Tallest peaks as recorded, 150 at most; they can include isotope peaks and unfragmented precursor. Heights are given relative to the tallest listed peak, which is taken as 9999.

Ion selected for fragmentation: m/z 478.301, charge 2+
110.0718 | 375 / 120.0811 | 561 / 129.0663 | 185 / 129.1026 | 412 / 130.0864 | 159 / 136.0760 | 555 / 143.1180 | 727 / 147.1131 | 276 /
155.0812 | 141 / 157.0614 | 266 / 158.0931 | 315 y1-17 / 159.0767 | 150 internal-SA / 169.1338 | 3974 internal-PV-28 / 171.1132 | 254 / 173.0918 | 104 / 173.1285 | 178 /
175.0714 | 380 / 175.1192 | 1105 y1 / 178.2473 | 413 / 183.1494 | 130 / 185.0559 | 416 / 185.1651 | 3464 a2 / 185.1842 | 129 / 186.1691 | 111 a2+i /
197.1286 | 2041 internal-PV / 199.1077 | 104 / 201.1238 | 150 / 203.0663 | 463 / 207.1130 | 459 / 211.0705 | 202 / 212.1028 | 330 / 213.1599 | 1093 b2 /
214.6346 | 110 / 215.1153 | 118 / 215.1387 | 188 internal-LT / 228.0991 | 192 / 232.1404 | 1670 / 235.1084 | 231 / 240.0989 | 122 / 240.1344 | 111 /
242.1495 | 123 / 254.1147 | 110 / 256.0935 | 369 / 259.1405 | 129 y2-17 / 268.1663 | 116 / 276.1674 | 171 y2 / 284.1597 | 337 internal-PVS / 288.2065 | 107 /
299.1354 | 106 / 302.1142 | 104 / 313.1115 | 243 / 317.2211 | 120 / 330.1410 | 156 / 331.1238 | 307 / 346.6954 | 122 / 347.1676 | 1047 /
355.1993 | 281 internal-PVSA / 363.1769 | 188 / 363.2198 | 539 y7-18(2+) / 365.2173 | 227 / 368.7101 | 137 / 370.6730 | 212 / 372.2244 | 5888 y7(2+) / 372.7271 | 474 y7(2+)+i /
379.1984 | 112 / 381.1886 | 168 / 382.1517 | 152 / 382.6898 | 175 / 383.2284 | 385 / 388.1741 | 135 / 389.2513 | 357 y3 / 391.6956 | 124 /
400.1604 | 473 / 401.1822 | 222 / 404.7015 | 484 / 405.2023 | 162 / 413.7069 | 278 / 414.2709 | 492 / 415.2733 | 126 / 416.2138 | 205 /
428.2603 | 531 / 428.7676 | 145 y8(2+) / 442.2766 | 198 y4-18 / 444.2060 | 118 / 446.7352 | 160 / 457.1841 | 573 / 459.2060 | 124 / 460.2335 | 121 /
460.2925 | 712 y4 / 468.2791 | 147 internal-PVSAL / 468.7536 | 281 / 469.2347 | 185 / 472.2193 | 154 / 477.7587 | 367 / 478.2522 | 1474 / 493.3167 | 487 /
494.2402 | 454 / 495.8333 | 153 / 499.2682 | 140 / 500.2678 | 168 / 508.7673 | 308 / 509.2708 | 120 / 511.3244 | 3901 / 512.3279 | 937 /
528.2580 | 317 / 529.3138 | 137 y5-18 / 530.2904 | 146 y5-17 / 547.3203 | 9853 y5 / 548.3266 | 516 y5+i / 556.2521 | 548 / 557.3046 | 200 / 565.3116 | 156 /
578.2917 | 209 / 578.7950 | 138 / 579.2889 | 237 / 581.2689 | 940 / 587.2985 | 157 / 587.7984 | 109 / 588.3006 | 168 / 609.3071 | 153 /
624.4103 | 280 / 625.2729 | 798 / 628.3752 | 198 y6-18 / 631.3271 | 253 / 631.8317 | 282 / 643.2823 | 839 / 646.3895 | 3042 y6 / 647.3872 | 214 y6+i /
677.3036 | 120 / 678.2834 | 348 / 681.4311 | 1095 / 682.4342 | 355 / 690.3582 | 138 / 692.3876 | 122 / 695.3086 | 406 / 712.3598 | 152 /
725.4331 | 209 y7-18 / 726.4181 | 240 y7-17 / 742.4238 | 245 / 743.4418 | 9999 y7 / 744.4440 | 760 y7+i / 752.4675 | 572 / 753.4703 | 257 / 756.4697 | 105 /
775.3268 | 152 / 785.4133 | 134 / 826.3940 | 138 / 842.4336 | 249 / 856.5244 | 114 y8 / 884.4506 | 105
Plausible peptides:
1) VLPVSALTR (confidence 99%)
Theoretical neutral mass: 954.5862 Da | Precursor neutral mass: 954.587 Da
Likely co-fragmented peptide: DFHGVSPNSFDGR (3+, m/z 478.89): 232.1404 is y2, 347.1676 is y3, 400.1604 is b3, 457.1841 is b4, 494.2402 is y4, 556.2521 is b5, 581.2689 is y5, 643.2823 is b6, 695.3086 is y6

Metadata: The sample comes from Moorella thermoacetica ATCC 39073. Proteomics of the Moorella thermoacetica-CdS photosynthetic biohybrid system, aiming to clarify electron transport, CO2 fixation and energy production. Experimental condition: strain: ATCC 39073. Peptides were generated by digestion with trypsin. Which instrument and fragmentation? Orbitrap Fusion Lumos and HCD.